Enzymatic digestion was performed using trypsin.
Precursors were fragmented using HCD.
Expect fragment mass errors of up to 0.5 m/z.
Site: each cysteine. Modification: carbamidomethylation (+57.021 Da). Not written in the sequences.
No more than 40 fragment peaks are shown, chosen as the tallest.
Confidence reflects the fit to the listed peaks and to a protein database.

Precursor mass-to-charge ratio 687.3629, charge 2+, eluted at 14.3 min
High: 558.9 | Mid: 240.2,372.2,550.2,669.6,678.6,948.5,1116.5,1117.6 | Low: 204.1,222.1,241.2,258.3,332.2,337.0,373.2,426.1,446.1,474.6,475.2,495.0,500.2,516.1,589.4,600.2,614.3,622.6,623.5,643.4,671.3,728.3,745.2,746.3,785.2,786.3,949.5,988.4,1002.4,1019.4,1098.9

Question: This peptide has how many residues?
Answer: The peptide is 13 residues long.

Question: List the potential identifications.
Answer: EKPAYNGNKPAGK (confidence 99%)

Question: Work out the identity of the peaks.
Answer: 204.1 y2+, 240.2 b2-H2O+, 337.0 b3-H2O+, 372.2 y4+, 373.2 y4+ M+1, 426.1 b4+, 500.2 y5+, 558.9 y11++, 614.3 y6+, 671.3 y7+, 678.6 parent-H2O++, 785.2 y8+, 786.3 y8+ M+1, 948.5 y9+, 949.5 y9+ M+1, 1019.4 y10+, 1116.5 y11+, 1117.6 y11+ M+1

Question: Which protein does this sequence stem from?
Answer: Cell division protein SepF (sepF, O31728), residues 37 to 49.

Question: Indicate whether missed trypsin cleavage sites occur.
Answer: The peptide contains none.

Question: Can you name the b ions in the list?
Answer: b4.

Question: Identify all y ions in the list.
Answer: y2, y4, y5, y6, y7, y8, y9, y10 and y11.